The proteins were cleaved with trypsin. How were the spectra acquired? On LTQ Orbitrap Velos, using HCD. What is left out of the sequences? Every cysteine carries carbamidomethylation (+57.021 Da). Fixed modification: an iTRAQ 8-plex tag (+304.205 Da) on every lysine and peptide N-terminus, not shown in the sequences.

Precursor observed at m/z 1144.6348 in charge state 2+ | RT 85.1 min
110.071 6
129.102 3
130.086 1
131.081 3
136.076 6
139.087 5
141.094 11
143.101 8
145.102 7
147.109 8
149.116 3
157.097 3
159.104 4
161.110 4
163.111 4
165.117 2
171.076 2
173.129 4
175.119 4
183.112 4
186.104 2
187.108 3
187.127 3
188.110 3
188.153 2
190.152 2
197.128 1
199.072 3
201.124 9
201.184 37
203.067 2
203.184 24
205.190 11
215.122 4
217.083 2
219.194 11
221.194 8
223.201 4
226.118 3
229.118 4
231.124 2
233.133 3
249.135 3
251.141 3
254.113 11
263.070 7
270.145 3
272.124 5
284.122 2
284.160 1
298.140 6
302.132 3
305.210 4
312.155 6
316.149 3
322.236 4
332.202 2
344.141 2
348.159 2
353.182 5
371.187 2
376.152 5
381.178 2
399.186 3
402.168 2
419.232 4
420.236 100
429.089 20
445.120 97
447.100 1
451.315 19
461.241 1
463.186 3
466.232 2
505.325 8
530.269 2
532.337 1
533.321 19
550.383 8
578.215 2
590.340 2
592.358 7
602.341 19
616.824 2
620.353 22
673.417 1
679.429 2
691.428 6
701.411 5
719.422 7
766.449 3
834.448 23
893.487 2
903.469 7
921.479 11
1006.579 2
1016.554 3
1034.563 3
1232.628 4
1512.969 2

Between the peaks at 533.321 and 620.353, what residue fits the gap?
The spacing of 87.032 matches serine (S), whose residue mass is 87.032.

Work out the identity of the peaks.
b(1)	420.236
b(5)	834.448
b(3)	620.353
b(3)-H2O	602.341
b(2)	533.321
y(1)	451.315
b(6)	921.479
a(2)	505.325
y(2)	550.383
b(6)-H2O	903.469
b(4)	719.422
a(3)	592.358
a(4)	691.428
int. DSL-H2O	298.140
b(4)-H2O	701.411
int. LM[+15.9949]D	376.152
b(9)-CH4SO	1232.628
whole tag	305.210
int. DSLM[+15.9949]	463.186
int. DSL	316.149
b(7)	1034.563
int. SVD	302.132
b(7)-H2O	1016.554
a(6)	893.487
int. SVD-H2O	284.122
int. SLM[+15.9949]	348.159
y(3)	679.429
a(7)	1006.579

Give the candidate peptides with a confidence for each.
1. DLSVDSLM[+15.9949]DILSEVK - probable, 90%

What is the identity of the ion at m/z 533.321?
m/z 533.321 corresponds to b(2), i.e. the first 2 residues (DL), charge 1+.

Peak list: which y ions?
y1, y2 and y3.

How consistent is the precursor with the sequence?
The deviation from the calculated m/z of 1144.6294 is +4.7 ppm.